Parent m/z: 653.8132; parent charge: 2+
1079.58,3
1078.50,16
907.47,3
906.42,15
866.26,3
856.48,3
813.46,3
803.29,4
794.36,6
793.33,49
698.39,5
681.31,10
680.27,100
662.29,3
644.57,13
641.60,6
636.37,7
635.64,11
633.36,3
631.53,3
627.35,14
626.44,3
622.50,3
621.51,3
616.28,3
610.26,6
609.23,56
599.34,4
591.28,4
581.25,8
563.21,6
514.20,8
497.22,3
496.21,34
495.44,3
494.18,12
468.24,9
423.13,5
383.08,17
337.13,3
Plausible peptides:
1. EVGDLIADAM(+15.99)EK | 0.99
Molecular formula: C54H91N13O22S
Monoisotopic mass: 1305.6122 Da
Precursor mass error: -0.3 ppm
Bonds covered: 7 of 11
Measured neutral mass: 1305.612 Da
Explained peaks: 680.27 y6, 609.23 y5, 793.33 y7, 496.21 b5-H2O, 383.08 b4-H2O, 1078.50 y10, 906.42 y8, 627.35 b6, 644.57 prec-H2O++, 494.18 y4, 681.31 y6 isotope, 514.20 b5, 794.36 y7 isotope, 610.26 y5 isotope, 423.13 y3, 698.39 b7, 599.34 a6, 591.28 y5-H2O, 907.47 y8 isotope, 813.46 b8, 662.29 y6-H2O, 1079.58 y10 isotope, 856.48 a9

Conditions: Digested with trypsin. Instrument: LTQ Orbitrap Velos; fragmentation: CID. Expect fragment mass errors of up to 0.5 m/z.